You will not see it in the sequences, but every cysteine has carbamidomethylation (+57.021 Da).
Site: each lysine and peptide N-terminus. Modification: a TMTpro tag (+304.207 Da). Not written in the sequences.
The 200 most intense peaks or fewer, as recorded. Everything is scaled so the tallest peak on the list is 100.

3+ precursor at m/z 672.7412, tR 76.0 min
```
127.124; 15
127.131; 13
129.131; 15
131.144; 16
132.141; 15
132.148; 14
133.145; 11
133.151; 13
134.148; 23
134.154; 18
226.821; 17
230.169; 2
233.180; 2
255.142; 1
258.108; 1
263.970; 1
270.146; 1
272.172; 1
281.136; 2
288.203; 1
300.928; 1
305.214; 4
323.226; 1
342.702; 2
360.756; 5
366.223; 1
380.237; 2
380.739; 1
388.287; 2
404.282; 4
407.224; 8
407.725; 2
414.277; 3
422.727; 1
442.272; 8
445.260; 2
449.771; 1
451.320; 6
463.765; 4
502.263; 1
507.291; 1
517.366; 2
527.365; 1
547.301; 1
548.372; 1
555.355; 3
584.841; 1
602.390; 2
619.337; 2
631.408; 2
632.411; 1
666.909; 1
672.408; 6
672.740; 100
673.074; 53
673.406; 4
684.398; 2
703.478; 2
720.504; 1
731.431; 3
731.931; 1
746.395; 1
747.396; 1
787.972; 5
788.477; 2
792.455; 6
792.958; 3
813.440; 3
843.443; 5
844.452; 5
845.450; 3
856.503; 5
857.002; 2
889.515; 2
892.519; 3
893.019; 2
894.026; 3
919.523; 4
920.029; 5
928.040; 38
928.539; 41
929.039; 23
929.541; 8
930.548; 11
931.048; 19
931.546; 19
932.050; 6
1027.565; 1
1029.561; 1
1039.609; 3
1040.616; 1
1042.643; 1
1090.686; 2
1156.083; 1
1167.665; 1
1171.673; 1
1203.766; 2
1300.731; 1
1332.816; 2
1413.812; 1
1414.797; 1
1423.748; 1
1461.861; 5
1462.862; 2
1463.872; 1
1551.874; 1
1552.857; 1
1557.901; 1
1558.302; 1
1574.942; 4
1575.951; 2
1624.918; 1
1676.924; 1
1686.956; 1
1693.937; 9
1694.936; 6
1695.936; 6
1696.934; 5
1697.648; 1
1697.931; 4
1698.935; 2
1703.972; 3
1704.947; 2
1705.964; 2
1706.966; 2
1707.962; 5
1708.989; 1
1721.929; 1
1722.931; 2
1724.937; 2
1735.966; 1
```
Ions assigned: 127.124 (reporter ion), 127.131 (reporter ion), 129.131 (reporter ion), 131.144 (reporter ion), 132.141 (reporter ion), 132.148 (reporter ion), 133.145 (reporter ion), 133.151 (reporter ion), 134.148 (reporter ion), 134.154 (reporter ion), 305.214 (cleaved tag), 342.702 (b3++), 360.756 (y3++), 407.224 (b4++), 407.725 (b4++ 13C), 414.277 (a1), 442.272 (b1), 451.320 (y1), 463.765 (b5++), 527.365 (a2), 555.355 (b2), 602.390 (y7++), 666.909 (y8++), 672.740 (precursor+++), 673.074 (precursor+++ 13C), 673.406 (precursor+++ 13C2), 684.398 (b3), 703.478 (y3-NH3), 720.504 (y3), 731.431 (y9++), 731.931 (y9++ 13C), 787.972 (y10++), 788.477 (y10++ 13C), 813.440 (b4), 1039.609 (b6), 1040.616 (b6 13C), 1090.686 (y6), 1167.665 (b7), 1203.766 (y7), 1332.816 (y8), 1461.861 (y9), 1462.862 (y9 13C), 1463.872 (y9 13C2), 1557.901 (y10-NH3), 1574.942 (y10), 1575.951 (y10 13C)
First choice: HIEELIQELRK
Estimated probability: 99%
Modified residues: only the fixed ones; Molecular formula: C78[13C]14H156N20[15N]4O25; Monoisotopic mass: 2015.2025 Da; Source protein: Phosphate import ATP-binding protein PstB (pstB, Q6MMH0); Measured neutral mass: 2015.202 Da; Order not fixed by the main ion series: L9-R10
Looks chimeric with: VLNQEVLAPGAAFQPR [z=3] - 272.172 (y2), 517.366 (b2), 547.301 (y4), 631.408 (b3), 746.395 (y7), 843.443 (y8), 1027.565 (y10)

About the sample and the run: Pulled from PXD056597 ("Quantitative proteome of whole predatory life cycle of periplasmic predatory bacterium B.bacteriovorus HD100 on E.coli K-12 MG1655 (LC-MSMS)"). The sample derives from Bdellovibrio bacteriovorus HD100. Recorded for this sample: strain: HD100 and K-12 MG1655; material: cell pellet; genotype: wild type; medium: Ca/HEPES buffer. Proteolysis was carried out with trypsin. The instrument was Orbitrap Fusion Lumos.